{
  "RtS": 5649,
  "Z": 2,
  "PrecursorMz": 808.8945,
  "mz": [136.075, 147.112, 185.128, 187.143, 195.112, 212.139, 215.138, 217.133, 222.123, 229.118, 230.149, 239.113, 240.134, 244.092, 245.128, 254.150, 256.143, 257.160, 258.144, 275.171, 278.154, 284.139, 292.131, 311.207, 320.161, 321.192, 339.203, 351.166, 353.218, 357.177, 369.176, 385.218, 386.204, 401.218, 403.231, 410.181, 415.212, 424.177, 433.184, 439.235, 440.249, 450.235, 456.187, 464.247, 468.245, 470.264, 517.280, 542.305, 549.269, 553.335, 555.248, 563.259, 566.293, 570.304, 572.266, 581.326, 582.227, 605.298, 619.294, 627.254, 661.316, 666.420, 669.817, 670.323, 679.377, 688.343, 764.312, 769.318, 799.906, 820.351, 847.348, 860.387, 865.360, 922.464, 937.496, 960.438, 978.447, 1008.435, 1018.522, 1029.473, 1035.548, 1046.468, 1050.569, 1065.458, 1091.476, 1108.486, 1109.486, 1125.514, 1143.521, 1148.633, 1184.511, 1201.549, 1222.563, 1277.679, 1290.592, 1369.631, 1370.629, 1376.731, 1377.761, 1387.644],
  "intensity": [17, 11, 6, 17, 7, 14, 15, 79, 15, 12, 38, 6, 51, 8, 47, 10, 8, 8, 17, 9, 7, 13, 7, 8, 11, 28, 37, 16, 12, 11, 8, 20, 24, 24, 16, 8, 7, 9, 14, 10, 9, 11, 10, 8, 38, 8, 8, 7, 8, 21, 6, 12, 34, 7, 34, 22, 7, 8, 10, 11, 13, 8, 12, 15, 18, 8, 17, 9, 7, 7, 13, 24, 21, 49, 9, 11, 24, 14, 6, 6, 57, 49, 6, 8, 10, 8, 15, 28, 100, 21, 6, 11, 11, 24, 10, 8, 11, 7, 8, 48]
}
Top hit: TKPFPWGDGNHTLF
How sure: 0.99
Close rivals: nothing close
Modifications: none | Theoretical neutral mass: 1615.7783 Da | Organism: Homo sapiens | Termini: one end was not made by the enzyme | Order not fixed by the main ion series: T1-K2, G7-D8, G9-N10, L13-F14
Fragment ions: 212.14 -> b2-H2O | 230.15 -> b2 | 410.18 -> internal GNHT | 456.19 -> internal PWGD | 517.28 -> y4 | 563.26 -> y10-H2O^2 | 572.27 -> y10^2 | 619.29 -> b11^2 | 627.25 -> internal PWGDGN | 669.82 -> b12^2 | 670.32 -> y6-H2O | 688.34 -> y6 | 860.39 -> y8 | 1046.47 -> y9 | 1125.51 -> y10-H2O | 1143.52 -> y10 | 1290.59 -> y11 | 1369.63 -> y12-H2O | 1370.63 -> y12-NH3 | 1387.64 -> y12

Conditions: The sample was obtained from Homo sapiens. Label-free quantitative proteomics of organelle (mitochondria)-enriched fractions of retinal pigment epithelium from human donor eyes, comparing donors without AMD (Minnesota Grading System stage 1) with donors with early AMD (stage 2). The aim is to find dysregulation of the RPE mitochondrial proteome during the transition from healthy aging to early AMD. Experimental condition: material: retinal pigment epithelium, organelle-enriched fraction; clinical group: no AMD (Minnesota Grading System stage 1). The digesting enzyme was trypsin. Data acquired on Orbitrap Fusion Lumos.